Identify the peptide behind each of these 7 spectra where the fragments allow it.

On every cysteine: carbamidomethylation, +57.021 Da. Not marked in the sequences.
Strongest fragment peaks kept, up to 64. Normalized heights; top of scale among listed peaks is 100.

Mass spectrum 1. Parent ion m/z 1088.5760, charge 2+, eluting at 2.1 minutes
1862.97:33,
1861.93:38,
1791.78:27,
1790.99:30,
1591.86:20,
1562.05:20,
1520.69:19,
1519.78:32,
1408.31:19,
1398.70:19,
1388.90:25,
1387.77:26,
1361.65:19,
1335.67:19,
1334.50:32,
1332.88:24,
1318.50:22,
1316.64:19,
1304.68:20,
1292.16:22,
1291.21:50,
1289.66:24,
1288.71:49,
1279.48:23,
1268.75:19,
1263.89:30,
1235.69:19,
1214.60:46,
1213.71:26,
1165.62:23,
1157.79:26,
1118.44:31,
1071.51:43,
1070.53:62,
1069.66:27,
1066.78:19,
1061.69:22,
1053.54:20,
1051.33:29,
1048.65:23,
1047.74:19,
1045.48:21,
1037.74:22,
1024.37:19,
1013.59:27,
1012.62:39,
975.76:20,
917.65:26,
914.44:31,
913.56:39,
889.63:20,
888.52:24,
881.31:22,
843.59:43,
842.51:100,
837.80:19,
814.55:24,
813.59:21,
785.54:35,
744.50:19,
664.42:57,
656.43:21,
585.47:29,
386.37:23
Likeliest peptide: VSTGSLIMVFEVAGEAGAAAPAK - 0.90
Fragment annotation: 386.37 = y4 | 585.47 = y7 | 656.43 = y8 | 785.54 = y9 | 842.51 = y10 | 913.56 = y11 | 1012.62 = y12 | 1288.71 = y14 | 1387.77 = y15 | 888.52 = b9 | 1591.86 = b16 | 1790.99 = b19 | 1861.93 = b20 | 843.59 = y10 iso1 | 1013.59 = y12 iso1 | 1289.66 = y14 iso1 | 1388.90 = y15 iso1 | 1862.97 = b20 iso1

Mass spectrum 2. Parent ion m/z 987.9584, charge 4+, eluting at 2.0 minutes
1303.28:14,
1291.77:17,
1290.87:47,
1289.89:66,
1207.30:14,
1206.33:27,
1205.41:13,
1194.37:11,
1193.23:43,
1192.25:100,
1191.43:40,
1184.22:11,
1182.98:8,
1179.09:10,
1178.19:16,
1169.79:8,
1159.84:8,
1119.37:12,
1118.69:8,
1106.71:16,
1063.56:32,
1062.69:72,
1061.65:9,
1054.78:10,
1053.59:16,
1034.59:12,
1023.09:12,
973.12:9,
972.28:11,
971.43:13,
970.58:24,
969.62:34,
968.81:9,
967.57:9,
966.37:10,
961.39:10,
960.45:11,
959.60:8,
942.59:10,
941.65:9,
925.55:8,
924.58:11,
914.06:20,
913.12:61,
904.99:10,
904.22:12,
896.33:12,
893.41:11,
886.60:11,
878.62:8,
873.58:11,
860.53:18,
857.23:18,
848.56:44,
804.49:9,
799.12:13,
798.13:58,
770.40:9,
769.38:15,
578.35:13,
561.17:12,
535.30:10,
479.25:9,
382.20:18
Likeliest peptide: SVNSM[Oxidation]GLGMM[Oxidation]GGGSLDDALGELETGSADAVVVLENDLHR - 0.45 or SVNSMGLGM[Oxidation]M[Oxidation]GGGSLDDALGELETGSADAVVVLENDLHR - 0.20 or SVNSM[Oxidation]GLGM[Oxidation]MGGGSLDDALGELETGSADAVVVLENDLHR - 0.20
Fragment annotation (top candidate): 896.33 = y7 | 798.13 = y15^2 | 848.56 = y16^2 | 969.62 = y18^2 | 1062.69 = y20^2 | 1119.37 = y21^2 | 535.30 = b5 | 893.41 = b9 | 1178.19 = b24^2 | 913.12 = y17^2 or b19^2

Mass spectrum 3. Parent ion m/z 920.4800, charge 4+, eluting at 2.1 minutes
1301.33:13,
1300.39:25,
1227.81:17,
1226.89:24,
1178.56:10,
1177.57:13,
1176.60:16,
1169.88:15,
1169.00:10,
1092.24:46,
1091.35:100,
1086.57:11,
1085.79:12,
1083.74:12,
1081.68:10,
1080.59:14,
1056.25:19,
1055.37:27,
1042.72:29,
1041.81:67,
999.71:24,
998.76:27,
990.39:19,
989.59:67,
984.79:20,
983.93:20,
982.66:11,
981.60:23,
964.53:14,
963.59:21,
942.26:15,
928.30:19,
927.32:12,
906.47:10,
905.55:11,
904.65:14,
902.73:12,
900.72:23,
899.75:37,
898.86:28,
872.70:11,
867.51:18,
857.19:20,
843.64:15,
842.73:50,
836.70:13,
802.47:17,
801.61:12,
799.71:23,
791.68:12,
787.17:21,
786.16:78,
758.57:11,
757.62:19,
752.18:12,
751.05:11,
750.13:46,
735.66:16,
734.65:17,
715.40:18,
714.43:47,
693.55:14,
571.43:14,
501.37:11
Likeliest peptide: VRDDDIPGLVM[Oxidation]DGVVDLGIIGENVLEEELLNRR - 0.90
Fragment annotation: 757.62 = y12^2 | 786.16 = y13^2 | 842.73 = y14^2 | 1041.81 = y18^2 | 1091.35 = y19^2 | 1226.89 = y22^2 | 1300.39 = y23^2 | 714.43 = b6 | 981.60 = b9 | 1080.59 = b10 | 750.13 = b14^2 | 857.19 = b16^2 | 942.26 = b18^2 | 998.76 = b19^2 | 1055.37 = b20^2 | 1083.74 = b21^2 | 989.59 = y27^3 or b19-H2O^2 | 1169.00 = y21^2 or b32^3 | 715.40 = b6 iso1 | 982.66 = b9 iso1 | 1081.68 = b10 iso1

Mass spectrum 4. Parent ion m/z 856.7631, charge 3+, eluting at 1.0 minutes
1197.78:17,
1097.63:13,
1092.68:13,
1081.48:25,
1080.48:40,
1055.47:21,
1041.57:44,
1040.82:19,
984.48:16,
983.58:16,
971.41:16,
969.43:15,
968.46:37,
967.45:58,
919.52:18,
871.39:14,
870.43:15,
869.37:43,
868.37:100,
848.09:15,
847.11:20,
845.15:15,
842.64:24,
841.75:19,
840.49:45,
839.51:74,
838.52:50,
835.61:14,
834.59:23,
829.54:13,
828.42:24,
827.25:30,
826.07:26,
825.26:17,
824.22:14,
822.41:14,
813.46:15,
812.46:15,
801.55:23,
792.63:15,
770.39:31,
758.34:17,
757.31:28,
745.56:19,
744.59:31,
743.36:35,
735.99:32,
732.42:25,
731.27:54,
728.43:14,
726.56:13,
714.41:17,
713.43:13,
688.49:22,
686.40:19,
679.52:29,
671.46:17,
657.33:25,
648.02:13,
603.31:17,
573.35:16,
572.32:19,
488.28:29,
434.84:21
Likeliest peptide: TQRPSTCNTVETLLVHQDIAER - 0.99
Fragment annotation: 488.28 = y4 | 603.31 = y5 | 731.27 = y6 | 868.37 = y7 | 434.84 = y7^2 | 967.45 = y8 | 1080.48 = y9 | 648.02 = y11^2 | 812.46 = y14^2 | 688.49 = b12^2 | 801.55 = b14^2 | 919.52 = b16^2 | 983.58 = b17^2 | 1097.63 = b19^2 | 1197.78 = b21^2 | 735.99 = b13-H2O^2 | 732.42 = y6 iso1 | 968.46 = y8 iso1 | 1081.48 = y9 iso1

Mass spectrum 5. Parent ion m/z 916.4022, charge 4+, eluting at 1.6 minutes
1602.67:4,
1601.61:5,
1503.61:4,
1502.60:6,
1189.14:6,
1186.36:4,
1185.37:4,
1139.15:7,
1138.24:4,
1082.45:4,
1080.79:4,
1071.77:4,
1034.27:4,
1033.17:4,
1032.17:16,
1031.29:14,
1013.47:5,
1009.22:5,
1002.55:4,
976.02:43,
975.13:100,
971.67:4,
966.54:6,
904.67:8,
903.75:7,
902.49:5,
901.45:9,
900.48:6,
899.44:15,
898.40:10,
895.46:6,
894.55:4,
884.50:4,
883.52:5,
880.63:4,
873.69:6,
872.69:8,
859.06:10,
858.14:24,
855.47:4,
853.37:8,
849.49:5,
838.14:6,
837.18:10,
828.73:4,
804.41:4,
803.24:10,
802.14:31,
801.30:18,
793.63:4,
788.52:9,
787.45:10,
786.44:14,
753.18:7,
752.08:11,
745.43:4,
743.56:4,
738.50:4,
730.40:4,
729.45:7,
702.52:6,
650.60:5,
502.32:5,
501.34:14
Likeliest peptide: NYGVTYDVTSWTDVLPEFGGDTYGADNFM[Oxidation]QQR - 0.90
Fragment annotation: 975.13 = y17^2 | 1031.29 = y18^2 | 1189.14 = y21^2 | 1013.47 = b9 | 1502.60 = b13 | 752.08 = b13^2 | 1601.61 = b14 | 801.30 = b14^2 | 858.14 = b15^2 | 895.46 = b8-NH3 | 1503.61 = b13 iso1 | 1602.67 = b14 iso1

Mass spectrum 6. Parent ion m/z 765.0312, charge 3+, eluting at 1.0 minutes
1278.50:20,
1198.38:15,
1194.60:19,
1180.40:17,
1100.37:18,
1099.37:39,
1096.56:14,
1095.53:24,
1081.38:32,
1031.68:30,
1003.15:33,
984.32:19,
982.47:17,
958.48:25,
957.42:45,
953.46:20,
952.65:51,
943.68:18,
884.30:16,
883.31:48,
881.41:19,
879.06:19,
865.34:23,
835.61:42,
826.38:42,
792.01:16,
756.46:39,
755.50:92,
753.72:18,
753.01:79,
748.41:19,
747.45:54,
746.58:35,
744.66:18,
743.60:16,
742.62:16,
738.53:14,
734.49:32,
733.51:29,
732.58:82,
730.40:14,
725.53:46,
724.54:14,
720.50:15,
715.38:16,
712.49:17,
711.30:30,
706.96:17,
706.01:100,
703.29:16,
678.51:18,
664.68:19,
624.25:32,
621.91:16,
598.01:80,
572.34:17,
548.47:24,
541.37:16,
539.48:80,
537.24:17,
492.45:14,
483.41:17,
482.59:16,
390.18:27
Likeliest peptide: RVEPWNVTLVDTGDSSM[Oxidation]TGGR - 0.99
Fragment annotation: 390.18 = y4 | 537.24 = y5 | 624.25 = y6 | 711.30 = y7 | 826.38 = y8 | 883.31 = y9 | 984.32 = y10 | 1099.37 = y11 | 1198.38 = y12 | 881.41 = b7 | 982.47 = b8 | 1095.53 = b9 | 548.47 = b9^2 | 1194.60 = b10 | 598.01 = b10^2 | 706.01 = b12^2 | 734.49 = b13^2 | 792.01 = b14^2 | 835.61 = b15^2 | 879.06 = b16^2 | 952.65 = b17^2 | 1003.15 = b18^2 | 1031.68 = b19^2 | 865.34 = y9-H2O | 541.37 = y11-H2O^2 | 725.53 = b13-H2O^2 | 712.49 = y7 iso1 | 884.30 = y9 iso1 | 1096.56 = b9 iso1 | 1100.37 = y11 iso1

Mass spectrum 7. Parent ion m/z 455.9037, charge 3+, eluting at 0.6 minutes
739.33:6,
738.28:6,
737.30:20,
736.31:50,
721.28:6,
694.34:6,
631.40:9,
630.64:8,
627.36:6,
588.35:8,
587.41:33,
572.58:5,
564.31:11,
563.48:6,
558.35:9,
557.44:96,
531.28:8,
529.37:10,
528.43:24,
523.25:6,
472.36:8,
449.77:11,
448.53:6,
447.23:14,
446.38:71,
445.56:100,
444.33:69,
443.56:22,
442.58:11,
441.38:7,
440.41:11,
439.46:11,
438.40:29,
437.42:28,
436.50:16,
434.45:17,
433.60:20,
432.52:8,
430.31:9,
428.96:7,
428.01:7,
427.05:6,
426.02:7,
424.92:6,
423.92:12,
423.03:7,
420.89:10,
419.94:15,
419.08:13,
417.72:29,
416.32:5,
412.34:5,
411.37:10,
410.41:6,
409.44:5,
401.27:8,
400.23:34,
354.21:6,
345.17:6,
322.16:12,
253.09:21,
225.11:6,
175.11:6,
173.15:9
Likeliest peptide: DHGLMNAVKPQR - 0.95
Fragment annotation: 175.11 = y1 | 400.23 = y3 | 528.43 = y4 | 627.36 = y5 | 472.36 = y8^2 | 557.44 = y10^2 | 417.72 = y11^3 | 253.09 = b2 | 739.33 = b7 | 419.94 = b8^2 | 721.28 = b7-H2O | 587.41 = b11-H2O^2 | 225.11 = a2 | 401.27 = y3 iso1 | 529.37 = y4 iso1

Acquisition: Digested with trypsin. The instrument in this experiment was LTQ Orbitrap Velos. Low-resolution MS/MS; allow 0.5 m/z on fragment masses.